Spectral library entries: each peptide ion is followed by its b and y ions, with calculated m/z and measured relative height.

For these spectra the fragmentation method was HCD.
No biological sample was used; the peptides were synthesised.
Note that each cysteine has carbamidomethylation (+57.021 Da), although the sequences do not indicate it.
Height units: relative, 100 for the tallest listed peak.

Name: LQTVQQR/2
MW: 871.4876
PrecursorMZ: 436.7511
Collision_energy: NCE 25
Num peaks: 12
175.119 3 y1
242.150 29 b2
265.656 1 y4++
303.178 5 y2
316.180 1 y5++
343.198 4 b3
380.209 4 y6++
431.236 12 y3
442.266 1 b4
530.305 14 y4
631.352 100 y5
759.411 7 y6

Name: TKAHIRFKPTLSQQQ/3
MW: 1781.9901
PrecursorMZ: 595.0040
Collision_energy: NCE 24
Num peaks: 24
147.076 71 y1
230.150 14 b2
275.135 15 y2
301.187 4 b3
354.219 1 b6++
403.194 2 y3
427.753 1 b7++
438.246 3 b4
490.226 3 y4
491.801 7 b8++
551.330 2 b5
616.841 1 y10++
647.393 14 b11++
673.383 2 y11++
690.909 15 b12++
707.431 1 b6
741.912 7 y12++
754.938 62 b13++
777.431 40 y13++
801.410 3 y7
818.968 100 b14++
841.478 1 y14++
854.500 1 b7
982.594 2 b8

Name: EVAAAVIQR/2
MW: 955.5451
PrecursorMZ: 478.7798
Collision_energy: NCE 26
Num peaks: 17
175.119 6 y1
229.118 21 b2
258.169 2 y4++
293.687 2 y5++
300.155 10 b3
303.178 10 y2
329.206 3 y6++
364.724 3 y7++
371.193 4 b4
416.262 43 y3
442.230 4 b5
515.330 50 y4
541.298 1 b6
586.367 75 y5
657.404 43 y6
728.441 100 y7
827.510 1 y8

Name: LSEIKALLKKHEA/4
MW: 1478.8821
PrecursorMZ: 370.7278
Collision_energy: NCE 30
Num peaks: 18
201.123 6 b2
306.677 5 y5++
330.166 7 b3
356.156 50 y3
363.219 10 y6++
384.248 10 y10+++
419.761 9 y7++
455.279 26 y8++
456.273 100 y12+++
484.251 25 y4
519.327 64 y9++
575.869 90 y10++
612.346 40 y5
640.390 11 y11++
642.382 19 b6
725.430 17 y6
838.515 15 y7
909.552 18 y8

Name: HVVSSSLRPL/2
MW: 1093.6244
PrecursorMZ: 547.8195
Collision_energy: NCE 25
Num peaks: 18
229.155 6 y2
237.135 89 b2
336.203 14 b3
385.256 1 y3
423.235 3 b4
433.746 9 b8++
479.290 1 y9++
482.272 1 b9++
498.340 2 y4
510.267 1 b5
585.372 3 y5
597.299 1 b6
672.404 5 y6
710.383 1 b7
759.436 25 y7
858.504 100 y8
866.484 3 b8
957.573 14 y9

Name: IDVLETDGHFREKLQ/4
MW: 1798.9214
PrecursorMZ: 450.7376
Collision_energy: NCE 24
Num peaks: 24
147.076 13 y1
229.118 36 b2
260.160 5 y2
328.187 31 b3
338.854 7 y8+++
377.196 7 y9+++
388.255 2 y3
410.737 2 y6++
410.879 16 y10+++
441.271 9 b4
453.893 3 y11+++
479.267 5 y7++
491.588 23 y12+++
507.778 28 y8++
524.611 11 y13+++
562.953 9 y14+++
565.291 69 y9++
570.313 5 b5
615.815 100 y10++
673.399 2 y5
680.336 96 y11++
736.878 74 y12++
820.468 2 y6
1129.575 1 y9

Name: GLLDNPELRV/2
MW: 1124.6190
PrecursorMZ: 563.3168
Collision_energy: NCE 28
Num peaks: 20
118.086 1 y1
171.113 25 b2
274.187 9 y2
284.197 13 b3
307.187 6 y5++
364.208 8 y6++
387.271 11 y3
399.224 9 b4
478.264 11 y8++
504.777 2 b9++
513.267 5 b5
516.314 5 y4
534.806 1 y9++
610.320 2 b6
613.367 100 y5
727.410 49 y6
739.362 1 b7
842.437 85 y7
852.446 1 b8
955.521 36 y8

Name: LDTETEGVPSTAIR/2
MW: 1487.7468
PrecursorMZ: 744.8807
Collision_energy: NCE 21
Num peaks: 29
175.119 2 y1
229.118 2 b2
288.203 1 y2
330.166 3 b3
359.240 2 y3
459.209 6 b4
460.288 1 y4
515.780 1 y10++
547.320 2 y5
560.256 4 b5
580.301 1 y11++
630.825 7 y12++
644.373 100 y6
688.339 1 y13++
689.299 9 b6
743.441 6 y7
746.320 5 b7
800.462 28 y8
845.389 33 b8
929.505 12 y9
942.441 1 b9
1029.474 1 b10
1030.553 13 y10
1130.521 1 b11
1159.595 2 y11
1201.558 1 b12
1260.643 1 y12
1314.642 1 b13
1375.670 1 y13